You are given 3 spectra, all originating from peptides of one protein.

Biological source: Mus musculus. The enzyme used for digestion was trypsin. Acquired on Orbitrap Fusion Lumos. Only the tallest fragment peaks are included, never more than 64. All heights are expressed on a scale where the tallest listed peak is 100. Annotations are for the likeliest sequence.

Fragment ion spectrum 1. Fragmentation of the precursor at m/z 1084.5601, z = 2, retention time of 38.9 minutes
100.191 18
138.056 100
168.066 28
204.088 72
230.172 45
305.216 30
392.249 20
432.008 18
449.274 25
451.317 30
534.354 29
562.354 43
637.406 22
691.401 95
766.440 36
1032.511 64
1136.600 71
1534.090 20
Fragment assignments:
* 305.216 = whole tag
* 392.249 = b1
* 449.274 = b2
* 451.317 = y1
* 534.354 = a3
* 562.354 = b3
* 637.406 = y2
* 691.401 = b4
* 766.440 = y3
* 1032.511 = b7
* 1136.600 = y7
Top hit: [TMTpro]-SGLEPEDPSADEWK[TMTpro]
How sure: 99%

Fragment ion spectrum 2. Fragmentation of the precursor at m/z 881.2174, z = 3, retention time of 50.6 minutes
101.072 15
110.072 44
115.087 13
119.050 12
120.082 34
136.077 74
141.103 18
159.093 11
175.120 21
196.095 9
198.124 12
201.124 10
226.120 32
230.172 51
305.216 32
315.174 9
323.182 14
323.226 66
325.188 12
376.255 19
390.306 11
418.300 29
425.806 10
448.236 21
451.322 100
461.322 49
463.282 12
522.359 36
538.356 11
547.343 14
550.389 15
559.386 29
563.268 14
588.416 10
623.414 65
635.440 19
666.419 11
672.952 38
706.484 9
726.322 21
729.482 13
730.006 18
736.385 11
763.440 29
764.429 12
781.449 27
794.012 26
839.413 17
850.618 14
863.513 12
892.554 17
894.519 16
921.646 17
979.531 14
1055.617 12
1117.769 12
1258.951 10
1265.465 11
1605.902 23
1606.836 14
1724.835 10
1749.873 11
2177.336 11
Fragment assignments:
* 101.072 = Imm-Q
* 136.077 = Imm-Y
* 305.216 = whole tag
* 325.188 = int. PVQ
* 425.806 = b2++
* 451.322 = y1
* 461.322 = b3++
* 522.359 = y2
* 550.389 = b5-H2O++
* 559.386 = b5++
* 623.414 = b6++
* 635.440 = y3
* 672.952 = b7++
* 706.484 = y4
* 729.482 = b8++
* 794.012 = b9++
* 850.618 = b2
* 892.554 = y6
* 921.646 = b3
* 1055.617 = y7
* 1117.769 = b5
* 1605.902 = y12-H2O
Top hit: [TMTpro]-K[TMTpro]LAPVQVLEYGEAIAK[TMTpro]
How sure: 90%

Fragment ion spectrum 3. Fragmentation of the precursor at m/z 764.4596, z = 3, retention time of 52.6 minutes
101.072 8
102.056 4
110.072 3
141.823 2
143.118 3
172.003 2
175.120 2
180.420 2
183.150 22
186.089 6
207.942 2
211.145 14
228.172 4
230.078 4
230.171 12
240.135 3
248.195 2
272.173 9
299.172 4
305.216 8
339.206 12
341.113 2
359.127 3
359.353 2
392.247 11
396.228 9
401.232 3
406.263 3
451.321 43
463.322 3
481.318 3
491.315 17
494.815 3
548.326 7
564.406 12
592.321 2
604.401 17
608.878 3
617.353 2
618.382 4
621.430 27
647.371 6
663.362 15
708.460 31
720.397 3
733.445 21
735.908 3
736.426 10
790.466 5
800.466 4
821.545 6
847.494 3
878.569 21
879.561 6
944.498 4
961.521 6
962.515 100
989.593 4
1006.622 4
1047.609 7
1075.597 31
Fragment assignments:
* 101.072 = Imm-Q
* 102.056 = Imm-E
* 183.150 = int. IP-CO
* 186.089 = int. QG
* 211.145 = int. IP
* 230.078 = int. GGD
* 299.172 = int. LQG
* 305.216 = whole tag
* 339.206 = int. PLQ
* 392.247 = b1
* 396.228 = int. PLQG
* 451.321 = y1
* 463.322 = a2
* 491.315 = b2
* 494.815 = y7-H2O++
* 564.406 = y2
* 604.401 = b3
* 608.878 = y9++
* 621.430 = y3
* 708.460 = y4
* 733.445 = b4
* 790.466 = b5
* 821.545 = y5
* 847.494 = b6
* 878.569 = y6
* 944.498 = b7-H2O
* 962.515 = b7
* 989.593 = y7-NH3
* 1006.622 = y7
* 1047.609 = a8
* 1075.597 = b8
Top hit: [TMTpro]-SVLEGGDIPLQGLSGLK[TMTpro]
How sure: 99%

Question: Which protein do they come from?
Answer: Sorbin and SH3 domain-containing protein 1 (Sorbs1, Q62417).

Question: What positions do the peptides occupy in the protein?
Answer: SGLEPEDPSADEWK (69-82), SVLEGGDIPLQGLSGLK (451-467), KLAPVQVLEYGEAIAK (1116-1131).

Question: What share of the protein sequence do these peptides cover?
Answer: Coverage: 47 of 1290 residues, 4%.